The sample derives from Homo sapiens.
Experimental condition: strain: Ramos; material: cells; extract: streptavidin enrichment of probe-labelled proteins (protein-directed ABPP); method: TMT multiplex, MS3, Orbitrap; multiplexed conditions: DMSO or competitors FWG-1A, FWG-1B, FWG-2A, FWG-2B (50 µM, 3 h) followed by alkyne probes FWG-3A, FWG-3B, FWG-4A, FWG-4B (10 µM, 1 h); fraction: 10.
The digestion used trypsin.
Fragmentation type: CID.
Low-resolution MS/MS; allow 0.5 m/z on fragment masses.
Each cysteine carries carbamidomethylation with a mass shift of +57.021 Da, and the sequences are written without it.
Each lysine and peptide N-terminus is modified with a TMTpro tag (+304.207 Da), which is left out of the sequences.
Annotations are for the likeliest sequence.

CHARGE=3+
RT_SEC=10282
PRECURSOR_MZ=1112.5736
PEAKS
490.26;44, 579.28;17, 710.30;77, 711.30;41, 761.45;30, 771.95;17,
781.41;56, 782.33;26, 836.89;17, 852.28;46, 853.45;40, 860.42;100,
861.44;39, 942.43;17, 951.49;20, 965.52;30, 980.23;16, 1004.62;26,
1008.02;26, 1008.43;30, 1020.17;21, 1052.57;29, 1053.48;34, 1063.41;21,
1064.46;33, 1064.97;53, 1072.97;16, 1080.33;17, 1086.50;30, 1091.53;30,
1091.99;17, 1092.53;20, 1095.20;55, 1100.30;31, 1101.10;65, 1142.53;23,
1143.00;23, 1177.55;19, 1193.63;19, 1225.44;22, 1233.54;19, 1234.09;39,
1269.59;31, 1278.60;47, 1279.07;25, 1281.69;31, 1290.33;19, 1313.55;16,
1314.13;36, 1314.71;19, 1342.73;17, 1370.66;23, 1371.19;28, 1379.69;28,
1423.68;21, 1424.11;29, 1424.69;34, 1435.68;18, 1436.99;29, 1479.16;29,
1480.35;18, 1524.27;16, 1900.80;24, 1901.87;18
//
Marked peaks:
490.26 → y4 or b2
710.30 → y6
711.30 → y6 13C
761.45 → b5
781.41 → y7
782.33 → y7 13C
836.89 → b14 2+
852.28 → y8
860.42 → b6
861.44 → b6 13C
951.49 → b16 2+
965.52 → y9
1004.62 → b8
1008.43 → b18 2+
1052.57 → y10
1064.97 → b19 2+
1091.53 → b9
1142.53 → b21 2+
1233.54 → b23-H2O 2+
1278.60 → b24 2+
1279.07 → y26-H2O 2+
1314.13 → b25 2+
1371.19 → y28-H2O 2+
1423.68 → y29 2+ or b27 2+
1435.68 → y15
1479.16 → y30-NH3 2+ or y30-H2O 2+
1524.27 → b29 2+
1900.80 → b16
1901.87 → b16 13C
Leading candidate: GQSALVGSSYM(ox)SALEVGGLVGSIAAGYLSDR
Confidence in the match: highly likely, 90%
Modifications: oxidation on M11
Formula: C138[13C]7H236N36[15N]2O49S
Intensity explained: 52%
Backbone bonds with an ion: 14 of 30
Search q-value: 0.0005
Observed mass: 3334.699 Da